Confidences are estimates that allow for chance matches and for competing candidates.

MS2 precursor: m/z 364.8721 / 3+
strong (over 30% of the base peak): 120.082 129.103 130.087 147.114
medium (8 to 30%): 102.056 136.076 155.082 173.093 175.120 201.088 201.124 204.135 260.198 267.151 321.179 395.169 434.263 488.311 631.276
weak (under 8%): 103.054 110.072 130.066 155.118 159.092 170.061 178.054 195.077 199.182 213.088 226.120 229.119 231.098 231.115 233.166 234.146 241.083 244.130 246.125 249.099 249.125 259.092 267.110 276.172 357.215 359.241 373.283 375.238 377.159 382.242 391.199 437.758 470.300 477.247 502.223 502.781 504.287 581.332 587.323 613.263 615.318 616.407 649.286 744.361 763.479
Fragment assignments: y1 (147.114), y2 (260.198), y3 (373.283), y4 (488.311), y5 (616.407), y6 (763.479), y6^2 (382.242), b2 (201.088), y1-H2O (129.103), y1-NH3 (130.087), y4-H2O (470.300), y7-H2O^2 (437.758), a2 (173.093), int(DI-CO) (201.124), int(DI) (229.119), int(EE-CO) (231.098), int(EE-H2O) (241.083), int(KD) (244.130), int(EE) (259.092), int(FK) (276.172), int(KDI) (357.215), int(FKD) (391.199), int(FKDI) (504.287), imm. E (102.056), imm. F (120.082)
Best candidate: AEEFKDIIK
How sure: 99%
Not ruled out: none in contention
Elemental formula: C50H81N11O16
Theoretical neutral mass: 1091.5863 Da
Share of listed intensity explained: 67%
Bond coverage: 7 of 8
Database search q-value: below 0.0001
Measured neutral mass: 1091.594 Da
Order not shown by the fragments: A1-E2

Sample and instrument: Derived from Candida albicans. Experimental condition: material: isolated mitochondria; extract: FASP trypsin digest. Enzymatic digestion was performed using trypsin. MS instrument: LTQ Orbitrap Elite | fragmentation: HCD.